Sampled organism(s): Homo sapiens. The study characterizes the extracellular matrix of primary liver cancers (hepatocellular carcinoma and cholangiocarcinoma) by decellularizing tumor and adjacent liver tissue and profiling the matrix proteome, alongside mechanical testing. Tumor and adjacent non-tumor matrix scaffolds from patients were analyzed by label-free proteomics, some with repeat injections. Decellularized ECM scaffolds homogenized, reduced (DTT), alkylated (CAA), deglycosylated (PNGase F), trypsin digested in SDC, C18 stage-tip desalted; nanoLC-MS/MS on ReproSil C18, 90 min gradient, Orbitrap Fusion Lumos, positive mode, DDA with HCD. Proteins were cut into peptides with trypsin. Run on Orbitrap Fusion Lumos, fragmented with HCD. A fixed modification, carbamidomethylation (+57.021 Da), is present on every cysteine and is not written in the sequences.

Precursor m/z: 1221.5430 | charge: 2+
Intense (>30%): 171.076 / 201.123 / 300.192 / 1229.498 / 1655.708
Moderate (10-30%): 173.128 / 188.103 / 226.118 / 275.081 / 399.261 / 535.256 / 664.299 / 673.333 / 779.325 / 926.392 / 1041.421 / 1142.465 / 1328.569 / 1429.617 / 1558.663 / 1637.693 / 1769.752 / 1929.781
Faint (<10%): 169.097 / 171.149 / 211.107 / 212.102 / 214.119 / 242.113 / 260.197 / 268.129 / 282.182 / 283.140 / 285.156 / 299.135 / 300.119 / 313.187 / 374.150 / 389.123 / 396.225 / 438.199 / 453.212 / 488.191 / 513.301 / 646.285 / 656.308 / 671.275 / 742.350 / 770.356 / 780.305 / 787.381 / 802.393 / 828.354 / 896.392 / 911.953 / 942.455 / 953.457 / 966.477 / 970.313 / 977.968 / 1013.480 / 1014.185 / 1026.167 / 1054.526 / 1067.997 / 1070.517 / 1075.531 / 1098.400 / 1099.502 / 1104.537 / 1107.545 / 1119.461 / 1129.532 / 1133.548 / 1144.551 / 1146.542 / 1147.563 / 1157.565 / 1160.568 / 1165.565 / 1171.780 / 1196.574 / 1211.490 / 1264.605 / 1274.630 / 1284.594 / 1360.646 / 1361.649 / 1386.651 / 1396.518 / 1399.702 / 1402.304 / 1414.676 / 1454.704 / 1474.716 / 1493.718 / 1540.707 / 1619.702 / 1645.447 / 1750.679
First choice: TVVVNCNPETVSTDFDECDKL
Certainty: high
Protein's organism: Homo sapiens
Fragment ions: a2 = 173.128 | b2 = 201.123 | NP internal = 212.102 | VN internal = 214.119 | y2 = 260.197 | NC internal = 275.081 | b3-H2O = 282.182 | b3 = 300.192 | VVN internal = 313.187 | VNC internal = 374.150 | NCN internal = 389.123 | b4 = 399.261 | VNCN internal = 488.191 | b5 = 513.301 | y4 = 535.256 | y5-H2O = 646.285 | b6-NH3 = 656.308 | y5 = 664.299 | b6 = 673.333 | b7-NH3 = 770.356 | y6 = 779.325 | b7 = 787.381 | y14^2+ = 828.354 | y7 = 926.392 | b9 = 1013.480 | y8 = 1041.421 | y9 = 1142.465 | y10-H2O = 1211.490 | y10 = 1229.498 | y11 = 1328.569 | y12 = 1429.617 | y13 = 1558.663 | y14-H2O = 1637.693 | y14 = 1655.708 | y15 = 1769.752 | y16 = 1929.781